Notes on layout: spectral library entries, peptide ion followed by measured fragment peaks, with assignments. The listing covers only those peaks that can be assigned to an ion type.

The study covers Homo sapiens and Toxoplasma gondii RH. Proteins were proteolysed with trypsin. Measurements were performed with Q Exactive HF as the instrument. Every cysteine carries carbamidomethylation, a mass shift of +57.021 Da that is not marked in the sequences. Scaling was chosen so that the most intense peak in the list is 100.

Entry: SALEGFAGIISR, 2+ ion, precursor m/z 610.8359
m=120.08 i=9 "immonium F"
m=175.12 i=7 "y1+"
m=201.12 i=5 "internal-IS"
m=215.14 i=4 "internal-LE-CO"
m=242.15 i=4 "internal-AGI"
m=243.13 i=3 "internal-LE"
m=375.24 i=2 "y3+"
m=488.33 i=3 "y4+"
m=545.34 i=15 "y5+"
m=616.38 i=26 "y6+"
m=763.44 i=12 "y7+"
m=820.47 i=100 "y8+"
m=931.50 i=20 "y9-H2O+"
m=949.52 i=77 "y9+"
m=1062.60 i=11 "y10+"
Chance of being right: 0.99